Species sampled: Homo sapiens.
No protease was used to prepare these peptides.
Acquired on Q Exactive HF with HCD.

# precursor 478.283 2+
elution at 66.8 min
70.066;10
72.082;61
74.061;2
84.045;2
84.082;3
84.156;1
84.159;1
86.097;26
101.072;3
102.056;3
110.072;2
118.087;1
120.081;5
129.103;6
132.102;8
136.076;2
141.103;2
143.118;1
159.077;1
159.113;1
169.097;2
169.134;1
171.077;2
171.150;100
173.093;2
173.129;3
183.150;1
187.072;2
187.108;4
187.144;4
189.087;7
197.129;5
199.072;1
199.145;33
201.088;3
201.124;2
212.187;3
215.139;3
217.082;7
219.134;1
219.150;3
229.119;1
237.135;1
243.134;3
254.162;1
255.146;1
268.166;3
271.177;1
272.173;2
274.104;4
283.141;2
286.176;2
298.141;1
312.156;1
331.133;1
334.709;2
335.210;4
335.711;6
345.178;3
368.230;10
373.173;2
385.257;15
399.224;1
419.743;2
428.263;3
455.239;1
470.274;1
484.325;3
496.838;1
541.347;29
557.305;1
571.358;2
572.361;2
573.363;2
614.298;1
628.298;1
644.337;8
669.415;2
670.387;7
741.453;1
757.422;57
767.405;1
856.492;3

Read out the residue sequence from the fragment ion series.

Precursor m/z 478.283 at 2+ works out to 954.551 Da neutral mass.

The y-ion series, read from the C-terminus, with a start of 19.018 (water plus a proton):
y1 132.102: +113.084 = L/I
y3 385.257: +253.155 = a gap that may be P + R (this step gives no order)
y4 484.325: +99.068 = V
y5 541.347: +57.022 = G
y6 670.387: +129.040 = E
y7 757.422: +87.035 = S
y8 856.492: +99.070 = V
Last y ion to MH+: 99.07 = V

b series, reading in from the N-terminus, initial value a proton (1.007):
b2 199.145: +198.138 = perhaps V + V
b3 286.176: +87.031 = S

Partial sequence: VVSEGV[253.155 Da]L. Mass does not tell L from I, so L stands for either.

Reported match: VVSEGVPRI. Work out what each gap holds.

253.155: PR, 253.154 by calculation
The whole peptide comes to 954.550 Da, against 954.551 measured.

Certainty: confident, 99%
Peak identities: 132.102 y1 | 385.257 y3 | 484.325 y4 | 541.347 y5 | 271.177 y5++ | 670.387 y6 | 757.422 y7 | 856.492 y8 | 199.145 b2 | 286.176 b3 | 368.230 y3-NH3 | 419.743 y8-H2O++ | 268.166 b3-H2O | 171.150 a2 | 159.077 int EG-CO | 159.113 int VS-CO | 169.097 int VS-H2O | 169.134 int VP-CO | 187.072 int EG | 187.108 int VS | 189.087 int SE-CO | 197.129 int VP | 199.072 int SE-H2O | 217.082 int SE | 254.162 int PR | 274.104 int SEG | 373.173 int VSEG | 70.066 imm(P) | 72.082 imm(V) | 84.045 imm(E-H2O) | 86.097 imm(L/I) | 102.056 imm(E)